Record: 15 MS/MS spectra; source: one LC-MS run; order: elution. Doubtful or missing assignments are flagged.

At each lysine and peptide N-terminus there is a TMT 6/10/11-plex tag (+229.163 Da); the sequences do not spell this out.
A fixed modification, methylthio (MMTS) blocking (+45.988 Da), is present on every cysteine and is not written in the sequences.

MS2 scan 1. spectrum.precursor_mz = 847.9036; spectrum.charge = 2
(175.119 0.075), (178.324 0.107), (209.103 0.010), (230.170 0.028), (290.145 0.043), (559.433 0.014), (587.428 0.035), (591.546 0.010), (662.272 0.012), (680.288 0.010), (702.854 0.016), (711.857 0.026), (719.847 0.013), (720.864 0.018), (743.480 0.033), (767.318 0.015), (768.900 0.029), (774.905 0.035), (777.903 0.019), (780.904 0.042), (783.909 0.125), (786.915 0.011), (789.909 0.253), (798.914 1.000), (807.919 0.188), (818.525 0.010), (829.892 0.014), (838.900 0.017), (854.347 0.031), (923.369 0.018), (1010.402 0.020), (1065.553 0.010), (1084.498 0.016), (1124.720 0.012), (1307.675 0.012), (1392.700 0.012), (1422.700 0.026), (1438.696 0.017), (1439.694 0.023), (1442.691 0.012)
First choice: KSS[Phospho]SSSSSEDR
Confidence: 0.80
Alternative assignments: KS[Phospho]SSSSSSEDR, 0.15
Same sequence; the site is what is uncertain.
Ions assigned for the leading candidate: 175.119: y_1; 230.170: cleaved tag; 290.145: y_2; 559.433: a_1; 587.428: b_1; 662.272: y_6-H2O; 680.288: y_6; 711.857: b_10-H3PO4++; 743.480: b_3-H3PO4; 767.318: y_7; 798.914: precursor-H3PO4++; 838.900: precursor-H2O++; 854.347: y_8; 923.369: y_9-H3PO4; 1010.402: y_10-H3PO4; 1307.675: b_9-H3PO4; 1422.700: b_10-H3PO4

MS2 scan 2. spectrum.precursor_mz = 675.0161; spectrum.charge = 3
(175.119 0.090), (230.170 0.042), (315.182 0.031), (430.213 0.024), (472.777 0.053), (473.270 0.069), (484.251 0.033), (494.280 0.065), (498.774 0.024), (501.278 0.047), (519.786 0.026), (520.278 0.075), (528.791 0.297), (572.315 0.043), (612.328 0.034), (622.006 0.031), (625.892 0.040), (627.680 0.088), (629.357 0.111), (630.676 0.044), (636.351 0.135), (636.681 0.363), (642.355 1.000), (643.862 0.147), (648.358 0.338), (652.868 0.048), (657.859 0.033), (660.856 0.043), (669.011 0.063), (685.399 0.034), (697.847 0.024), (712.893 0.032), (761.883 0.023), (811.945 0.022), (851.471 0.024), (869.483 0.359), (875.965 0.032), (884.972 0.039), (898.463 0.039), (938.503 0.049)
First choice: RQDTTRS[Phospho]PSLAPTQR
Confidence: 0.99
Modified residues: phosphorylation on S7 | Backbone bonds with an ion: 7 of 14 | Stretches of unproven order: R1-D3, T4-R6, P8-S9, P12-Q14
Ions assigned: 175.119: y_1; 230.170: cleaved tag; 315.182: b_3++; 484.251: y_4-NH3; 494.280: b_6++; 501.278: y_4; 528.791: b_7-H3PO4++; 572.315: y_5; 612.328: b_3-NH3; 629.357: b_3; 642.355: precursor-H3PO4+++; 669.011: precursor-H2O+++; 685.399: y_6; 697.847: y_12++; 712.893: b_11-H3PO4++; 761.883: b_11++; 811.945: b_13-H3PO4++; 851.471: y_8-H2O; 869.483: y_8; 875.965: b_14-H3PO4++; 938.503: y_9-H3PO4

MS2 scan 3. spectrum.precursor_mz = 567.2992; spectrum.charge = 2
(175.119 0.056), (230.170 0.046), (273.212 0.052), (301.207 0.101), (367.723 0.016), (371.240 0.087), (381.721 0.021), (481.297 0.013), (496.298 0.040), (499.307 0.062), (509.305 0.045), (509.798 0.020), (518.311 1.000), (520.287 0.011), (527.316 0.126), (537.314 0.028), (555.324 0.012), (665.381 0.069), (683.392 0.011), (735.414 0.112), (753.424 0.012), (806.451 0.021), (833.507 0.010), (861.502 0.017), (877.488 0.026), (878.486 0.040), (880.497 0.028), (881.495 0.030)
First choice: APTPS[Phospho]PVR
Confidence: 0.80
Alternative assignments: APT[Phospho]PSPVR, 0.15
Same sequence; the site is what is uncertain.
Ions assigned for the leading candidate: 175.119: y_1; 230.170: cleaved tag; 273.212: a_1; 301.207: b_1; 371.240: y_3; 481.297: b_3-H2O; 499.307: b_3; 518.311: precursor-H3PO4++; 537.314: y_5-H3PO4; 665.381: b_5-H3PO4; 735.414: y_7-H3PO4; 861.502: b_7-H3PO4

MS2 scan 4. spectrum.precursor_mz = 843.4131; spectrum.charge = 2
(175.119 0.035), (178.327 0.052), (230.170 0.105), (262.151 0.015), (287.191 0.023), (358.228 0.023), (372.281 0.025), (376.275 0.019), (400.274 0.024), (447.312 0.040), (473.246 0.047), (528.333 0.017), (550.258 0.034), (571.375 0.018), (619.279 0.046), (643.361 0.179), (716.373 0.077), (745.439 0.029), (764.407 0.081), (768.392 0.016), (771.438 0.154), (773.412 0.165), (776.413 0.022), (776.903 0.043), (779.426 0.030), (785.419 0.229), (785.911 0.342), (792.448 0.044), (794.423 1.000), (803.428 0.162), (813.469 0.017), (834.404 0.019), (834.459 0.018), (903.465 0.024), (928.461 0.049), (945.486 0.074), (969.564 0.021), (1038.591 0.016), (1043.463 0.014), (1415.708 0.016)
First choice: GLQDGLRS[Phospho]SSNSR
Confidence: 0.95
Modified residues: phosphorylation on S8 | Backbone bonds with an ion: 9 of 12 | Stretches of unproven order: G5-L6, S9-N11
Ions assigned: 175.119: y_1; 230.170: cleaved tag; 262.151: y_2; 287.191: b_1; 372.281: a_2; 400.274: b_2; 473.246: y_9-H3PO4++; 528.333: b_3; 550.258: y_5; 619.279: y_6-H3PO4; 643.361: b_4; 794.423: precursor-H3PO4++; 813.469: b_6; 834.404: precursor-H2O++; 945.486: y_9-H3PO4; 969.564: b_7; 1038.591: b_8-H3PO4; 1043.463: y_9

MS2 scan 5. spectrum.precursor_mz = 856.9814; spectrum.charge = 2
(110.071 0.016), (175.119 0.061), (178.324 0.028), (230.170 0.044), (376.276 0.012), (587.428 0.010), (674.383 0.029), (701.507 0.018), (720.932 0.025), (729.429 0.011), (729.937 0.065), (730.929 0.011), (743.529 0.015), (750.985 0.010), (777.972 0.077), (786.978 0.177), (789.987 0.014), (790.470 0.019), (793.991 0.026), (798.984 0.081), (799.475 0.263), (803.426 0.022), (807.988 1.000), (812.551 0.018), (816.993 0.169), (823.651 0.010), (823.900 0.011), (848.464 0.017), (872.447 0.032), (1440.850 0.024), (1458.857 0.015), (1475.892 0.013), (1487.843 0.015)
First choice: KRS[Phospho]EGLSLER
Confidence: 0.99
Modified residues: phosphorylation on S3 | Backbone bonds with an ion: 5 of 9 | Stretches of unproven order: G5-E9
Ions assigned: 175.119: y_1; 230.170: cleaved tag; 587.428: b_1; 674.383: y_6; 720.932: b_9-H3PO4++; 743.529: b_2; 803.426: y_7; 807.988: precursor-H3PO4++; 812.551: b_3-H3PO4; 848.464: precursor-NH3++; 872.447: y_8-H3PO4; 1440.850: b_9-H3PO4

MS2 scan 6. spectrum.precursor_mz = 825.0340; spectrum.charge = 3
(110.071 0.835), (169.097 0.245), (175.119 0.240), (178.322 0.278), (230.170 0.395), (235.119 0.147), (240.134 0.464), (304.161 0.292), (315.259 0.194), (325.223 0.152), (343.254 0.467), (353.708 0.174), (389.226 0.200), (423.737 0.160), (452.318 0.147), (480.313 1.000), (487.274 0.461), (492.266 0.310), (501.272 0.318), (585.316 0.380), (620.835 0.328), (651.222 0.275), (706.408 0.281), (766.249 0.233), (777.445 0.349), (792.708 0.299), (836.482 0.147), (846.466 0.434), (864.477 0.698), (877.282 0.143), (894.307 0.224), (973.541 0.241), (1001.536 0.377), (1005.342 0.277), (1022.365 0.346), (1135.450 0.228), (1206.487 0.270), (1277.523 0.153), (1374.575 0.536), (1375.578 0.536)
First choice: IHPEASHPAAIQQDS[Phospho]CEER
Confidence: 0.99
Modified residues: phosphorylation on S15 | Backbone bonds with an ion: 10 of 18 | Stretches of unproven order: P3-E4, P8-A9, I11-E17
Ions assigned: 110.071: H immonium; 169.097: PA internal; 175.119: y_1; 230.170: cleaved tag; 235.119: HP internal; 240.134: PAA internal; 304.161: y_2; 315.259: a_1; 343.254: b_1; 353.708: b_4++; 389.226: b_5++; 423.737: b_6-H2O++; 452.318: a_2; 480.313: b_2; 492.266: b_7-H2O++; 501.272: b_7++; 585.316: b_9++; 620.835: b_10++; 651.222: y_5-H3PO4; 706.408: b_4; 766.249: y_6-H3PO4; 777.445: b_5; 836.482: a_6; 846.466: b_6-H2O; 864.477: b_6; 894.307: y_7-H3PO4; 973.541: a_7; 1001.536: b_7; 1022.365: y_8-H3PO4; 1135.450: y_9-H3PO4; 1206.487: y_10-H3PO4; 1277.523: y_11-H3PO4; 1374.575: y_12-H3PO4; 1375.578: y_12-H3PO4 isotope

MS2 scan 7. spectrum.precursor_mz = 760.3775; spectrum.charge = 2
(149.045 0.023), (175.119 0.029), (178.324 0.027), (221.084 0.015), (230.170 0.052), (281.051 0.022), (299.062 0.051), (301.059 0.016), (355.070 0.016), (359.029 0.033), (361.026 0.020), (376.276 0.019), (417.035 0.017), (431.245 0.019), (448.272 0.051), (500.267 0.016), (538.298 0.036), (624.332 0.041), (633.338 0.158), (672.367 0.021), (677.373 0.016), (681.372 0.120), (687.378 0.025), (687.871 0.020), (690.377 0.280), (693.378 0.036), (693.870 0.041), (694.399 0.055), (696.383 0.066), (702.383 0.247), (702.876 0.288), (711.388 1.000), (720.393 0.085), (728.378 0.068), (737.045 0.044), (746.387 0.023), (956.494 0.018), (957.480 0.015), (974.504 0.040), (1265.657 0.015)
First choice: GGSS[Phospho]LDRLYSR
Confidence: 0.95
Modified residues: phosphorylation on S4 | Backbone bonds with an ion: 4 of 10 | Stretches of unproven order: G1-S3, S4-D6, L8-S10
Ions assigned: 175.119: y_1; 230.170: cleaved tag; 431.245: b_3; 500.267: b_4-H3PO4; 538.298: y_4; 624.332: b_10-H3PO4++; 677.373: y_5-NH3; 694.399: y_5; 711.388: precursor-H3PO4++; 728.378: b_6-H3PO4

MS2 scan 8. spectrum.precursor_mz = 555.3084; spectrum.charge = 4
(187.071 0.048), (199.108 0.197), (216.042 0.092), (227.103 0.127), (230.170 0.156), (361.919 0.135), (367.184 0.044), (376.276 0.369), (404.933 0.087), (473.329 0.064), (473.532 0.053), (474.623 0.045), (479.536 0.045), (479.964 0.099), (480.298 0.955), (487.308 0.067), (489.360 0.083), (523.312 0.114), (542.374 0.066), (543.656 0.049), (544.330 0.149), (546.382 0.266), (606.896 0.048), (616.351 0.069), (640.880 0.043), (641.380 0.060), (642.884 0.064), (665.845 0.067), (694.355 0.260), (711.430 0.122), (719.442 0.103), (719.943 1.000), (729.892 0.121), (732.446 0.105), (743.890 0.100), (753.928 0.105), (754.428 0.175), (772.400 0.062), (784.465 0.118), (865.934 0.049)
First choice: VSAENKY[Phospho]GVGEGLK
Confidence: 0.99
Modified residues: phosphorylation on Y7 | Backbone bonds with an ion: 10 of 13 | Stretches of unproven order: V1-A3, N5-K6
Ions assigned: 216.042: Y(ph) immonium; 230.170: cleaved tag; 376.276: y_1; 487.308: b_3; 489.360: y_2; 544.330: b_6++; 546.382: y_3; 616.351: b_4; 665.845: b_7++; 694.355: b_8++; 732.446: y_5; 743.890: b_9++; 772.400: b_10++

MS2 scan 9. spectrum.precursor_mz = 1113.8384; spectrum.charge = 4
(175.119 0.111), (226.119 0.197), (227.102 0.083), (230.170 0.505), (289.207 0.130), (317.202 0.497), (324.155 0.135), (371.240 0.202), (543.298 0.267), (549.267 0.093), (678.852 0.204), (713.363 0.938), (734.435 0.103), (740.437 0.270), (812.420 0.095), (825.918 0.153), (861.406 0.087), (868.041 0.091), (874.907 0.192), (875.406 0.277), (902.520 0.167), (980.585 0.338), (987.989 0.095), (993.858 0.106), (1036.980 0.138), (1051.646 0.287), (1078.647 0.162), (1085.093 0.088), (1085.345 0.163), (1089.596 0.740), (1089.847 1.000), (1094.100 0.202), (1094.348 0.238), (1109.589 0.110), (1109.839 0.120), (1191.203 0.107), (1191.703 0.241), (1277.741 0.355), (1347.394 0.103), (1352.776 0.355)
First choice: SPEPSAVTSRDS[Phospho]PQPPEPQPVPEKVPEPKPEPVR
Confidence: 0.80
Alternative assignments: SPEPS[Phospho]AVTSRDSPQPPEPQPVPEKVPEPKPEPVR, 0.10
Same sequence; the site is what is uncertain.
Ions assigned for the leading candidate: 175.119: y_1; 226.119: PQ internal; 227.102: PE internal; 230.170: cleaved tag; 289.207: a_1; 317.202: b_1; 324.155: PEP internal; 371.240: y_3; 543.298: b_3; 549.267: PQPPE internal; 678.852: b_11++; 713.363: b_12-H3PO4++; 825.918: b_14-H3PO4++; 874.907: b_14++; 875.406: b_14++ isotope; 980.585: y_13++; 1051.646: y_7; 1078.647: y_15++; 1109.589: precursor-NH3++++; 1109.839: precursor-NH3++++ isotope; 1191.203: y_17++; 1191.703: y_17++ isotope; 1277.741: y_9; 1352.776: y_20++

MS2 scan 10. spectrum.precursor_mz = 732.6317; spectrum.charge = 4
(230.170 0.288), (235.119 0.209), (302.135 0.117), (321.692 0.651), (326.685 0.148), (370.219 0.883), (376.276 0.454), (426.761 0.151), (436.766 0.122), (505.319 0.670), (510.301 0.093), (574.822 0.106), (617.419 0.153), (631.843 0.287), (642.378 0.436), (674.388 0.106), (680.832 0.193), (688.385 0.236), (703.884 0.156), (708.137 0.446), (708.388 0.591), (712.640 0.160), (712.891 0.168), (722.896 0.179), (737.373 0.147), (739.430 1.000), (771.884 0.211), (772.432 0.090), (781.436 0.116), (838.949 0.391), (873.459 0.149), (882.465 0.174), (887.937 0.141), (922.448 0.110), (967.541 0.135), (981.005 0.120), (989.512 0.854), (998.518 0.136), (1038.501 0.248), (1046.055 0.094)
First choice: ESKS[Phospho]FENISVDSVDLPHEK
Confidence: 0.50
Alternative assignments: ES[Phospho]KSFENISVDSVDLPHEK, 0.45
Same sequence; the site is what is uncertain.
Ions assigned for the leading candidate: 230.170: cleaved tag; 235.119: PH internal; 302.135: SVD internal; 321.692: y_3++; 370.219: y_4++; 376.276: y_1; 426.761: y_5++; 436.766: b_4-H3PO4++; 505.319: y_2; 510.301: b_5-H3PO4++; 574.822: b_6-H3PO4++; 631.843: b_7-H3PO4++; 642.378: y_3; 680.832: b_7++; 688.385: b_8-H3PO4++; 708.137: precursor-H3PO4++++; 708.388: precursor-H3PO4++++ isotope; 737.373: b_8++; 739.430: y_4; 771.884: b_9-H2O++; 781.436: b_10-H3PO4++; 838.949: b_11-H3PO4++; 882.465: b_12-H3PO4++; 887.937: b_11++; 922.448: b_12-H2O++; 967.541: y_6; 989.512: b_14-H3PO4++; 1038.501: b_14++; 1046.055: b_15-H3PO4++

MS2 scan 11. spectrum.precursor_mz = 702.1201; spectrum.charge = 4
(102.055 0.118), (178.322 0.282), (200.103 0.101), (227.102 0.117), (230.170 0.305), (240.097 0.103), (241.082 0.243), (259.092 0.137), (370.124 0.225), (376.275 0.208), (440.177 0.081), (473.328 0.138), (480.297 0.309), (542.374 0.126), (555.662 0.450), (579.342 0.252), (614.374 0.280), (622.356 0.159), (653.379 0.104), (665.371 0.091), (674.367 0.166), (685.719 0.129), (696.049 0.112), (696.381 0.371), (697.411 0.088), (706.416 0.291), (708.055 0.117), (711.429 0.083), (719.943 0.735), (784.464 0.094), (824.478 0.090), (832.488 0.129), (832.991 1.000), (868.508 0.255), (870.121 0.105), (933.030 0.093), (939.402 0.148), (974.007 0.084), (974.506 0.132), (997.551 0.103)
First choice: VS[Phospho]AENEIGIGDPSPPSKPVFAR
Confidence: 0.55
Ions assigned: 102.055: E immonium; 230.170: cleaved tag; 614.374: y_9++; 697.411: y_11-H2O++; 706.416: y_11++; 939.402: b_6

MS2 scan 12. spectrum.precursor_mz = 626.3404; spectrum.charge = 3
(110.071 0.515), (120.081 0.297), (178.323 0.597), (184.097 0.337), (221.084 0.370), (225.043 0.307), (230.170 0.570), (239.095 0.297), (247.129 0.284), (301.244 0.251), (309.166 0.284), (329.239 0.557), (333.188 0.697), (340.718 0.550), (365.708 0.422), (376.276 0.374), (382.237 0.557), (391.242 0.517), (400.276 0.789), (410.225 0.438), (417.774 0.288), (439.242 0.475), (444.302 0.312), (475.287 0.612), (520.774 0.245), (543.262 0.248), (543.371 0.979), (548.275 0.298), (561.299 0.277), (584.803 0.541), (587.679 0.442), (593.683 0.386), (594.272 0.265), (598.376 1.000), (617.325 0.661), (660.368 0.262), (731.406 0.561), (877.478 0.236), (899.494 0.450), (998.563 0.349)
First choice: TLVHTVS[Phospho]VAVIDGTR
Confidence: 0.98
Modified residues: phosphorylation on S7 | Backbone bonds with an ion: 8 of 14 | Stretches of unproven order: T1-L2, V6-V8, I11-D12, G13-R15
Ions assigned: 110.071: H immonium; 230.170: cleaved tag; 333.188: y_3; 340.718: b_4++; 382.237: b_5-H2O++; 391.242: b_5++; 444.302: b_2; 475.287: b_7-H3PO4++; 543.371: b_3; 561.299: y_5; 593.683: precursor-H3PO4+++; 660.368: y_6; 731.406: y_7; 899.494: y_9-H3PO4; 998.563: y_10-H3PO4

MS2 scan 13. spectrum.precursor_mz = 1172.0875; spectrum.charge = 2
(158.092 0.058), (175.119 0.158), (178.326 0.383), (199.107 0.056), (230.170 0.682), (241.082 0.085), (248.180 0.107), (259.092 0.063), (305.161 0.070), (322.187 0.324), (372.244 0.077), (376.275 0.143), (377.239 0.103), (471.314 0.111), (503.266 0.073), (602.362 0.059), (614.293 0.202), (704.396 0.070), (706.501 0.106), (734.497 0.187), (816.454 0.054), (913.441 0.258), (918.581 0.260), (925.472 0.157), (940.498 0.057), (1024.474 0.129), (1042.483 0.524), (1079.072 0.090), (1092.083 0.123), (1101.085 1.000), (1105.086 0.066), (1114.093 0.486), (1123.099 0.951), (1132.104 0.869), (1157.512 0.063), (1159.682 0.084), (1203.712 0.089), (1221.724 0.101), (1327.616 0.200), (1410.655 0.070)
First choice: FKTT[Phospho]GLDEGLEYEFR
Confidence: 0.95
Modified residues: phosphorylation on T4 | Backbone bonds with an ion: 9 of 14 | Stretches of unproven order: T3-T4, G5-L6, G9-E11, Y12-E13
Ions assigned: 158.092: y_1-NH3; 175.119: y_1; 230.170: cleaved tag; 305.161: y_2-NH3; 322.187: y_2; 377.239: b_1; 602.362: b_7-H3PO4++; 614.293: y_4; 706.501: a_2; 734.497: b_2; 816.454: b_11-H3PO4++; 913.441: y_7; 918.581: b_4-H3PO4; 1024.474: y_8-H2O; 1042.483: y_8; 1123.099: precursor-H3PO4++; 1157.512: y_9; 1203.712: b_7-H3PO4; 1327.616: y_11; 1410.655: y_12-H3PO4

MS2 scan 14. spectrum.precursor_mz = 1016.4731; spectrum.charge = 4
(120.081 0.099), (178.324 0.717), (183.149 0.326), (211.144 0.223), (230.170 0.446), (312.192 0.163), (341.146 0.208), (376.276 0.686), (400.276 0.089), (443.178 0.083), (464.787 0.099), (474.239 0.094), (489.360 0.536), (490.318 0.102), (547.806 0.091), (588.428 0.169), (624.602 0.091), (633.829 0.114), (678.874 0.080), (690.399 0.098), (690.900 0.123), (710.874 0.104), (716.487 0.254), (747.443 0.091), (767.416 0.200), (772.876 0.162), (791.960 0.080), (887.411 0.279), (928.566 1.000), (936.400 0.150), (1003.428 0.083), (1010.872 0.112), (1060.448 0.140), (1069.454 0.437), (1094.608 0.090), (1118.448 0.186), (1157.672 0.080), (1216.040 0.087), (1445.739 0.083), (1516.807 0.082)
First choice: GIHNFRAS[Phospho]GDYDNDCTNPITPLCTQPDQVIK
Confidence: 0.90
Modified residues: phosphorylation on S8 | Backbone bonds with an ion: 10 of 30 | Stretches of unproven order: G1-I2, H3-D14, C15-N17, P18-T20, P21-C23, T24-Q25, P26-D27
Ions assigned: 120.081: F immonium; 183.149: PI-CO internal; 211.144: PI internal; 230.170: cleaved tag; 312.192: PIT internal; 341.146: QPD internal; 376.276: y_1; 400.276: b_2; 464.787: y_6++; 489.360: y_2; 547.806: b_8-H3PO4++; 588.428: y_3; 624.602: b_14+++; 633.829: b_10-H3PO4++; 716.487: y_4; 772.876: b_12-H3PO4++; 887.411: b_14-H3PO4++; 928.566: y_6; 936.400: b_14++; 1069.454: b_17-H3PO4++; 1094.608: b_8-H3PO4; 1118.448: b_17++; 1157.672: y_8; 1516.807: y_11

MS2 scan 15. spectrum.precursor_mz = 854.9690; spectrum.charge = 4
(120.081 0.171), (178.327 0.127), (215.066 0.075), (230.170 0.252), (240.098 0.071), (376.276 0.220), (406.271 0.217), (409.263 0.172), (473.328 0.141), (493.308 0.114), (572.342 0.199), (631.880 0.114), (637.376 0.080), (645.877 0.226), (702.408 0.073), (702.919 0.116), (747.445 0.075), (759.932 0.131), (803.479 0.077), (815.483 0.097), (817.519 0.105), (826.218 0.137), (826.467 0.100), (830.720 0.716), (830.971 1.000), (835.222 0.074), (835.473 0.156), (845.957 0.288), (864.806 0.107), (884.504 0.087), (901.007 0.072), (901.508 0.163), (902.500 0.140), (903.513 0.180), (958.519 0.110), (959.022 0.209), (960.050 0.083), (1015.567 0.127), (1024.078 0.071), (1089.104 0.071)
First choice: KTEPATGFIDGDLIESFLDIS[Phospho]RPK
Confidence: 0.80
Alternative assignments: KTEPATGFIDGDLIES[Phospho]FLDISRPK, 0.10
Same sequence; the site is what is uncertain.
Ions assigned for the leading candidate: 120.081: F immonium; 230.170: cleaved tag; 376.276: y_1; 406.271: y_5-H3PO4++; 409.263: b_3++; 473.328: y_2; 493.308: b_5++; 572.342: b_7++; 645.877: b_8++; 759.932: b_10++; 817.519: b_3; 845.957: b_12++; 901.007: y_14-H3PO4++; 902.500: b_13++; 958.519: y_15-H3PO4++; 959.022: y_15-H3PO4++ isotope

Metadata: Organism of origin: Mus musculus. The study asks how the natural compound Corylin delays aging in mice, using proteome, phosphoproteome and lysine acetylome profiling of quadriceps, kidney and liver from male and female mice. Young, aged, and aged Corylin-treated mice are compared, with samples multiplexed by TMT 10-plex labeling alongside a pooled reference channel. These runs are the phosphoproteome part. Conditions of this sample: strain: C57BL/6J; material: quadriceps muscle; extract: TiO2 phosphopeptide enrichment (acetyl-lysine flow-through); sex: male; mixed groups: young, aged, aged + Corylin, pooled reference. Proteolysis: trypsin. Acquired on Orbitrap Fusion Lumos.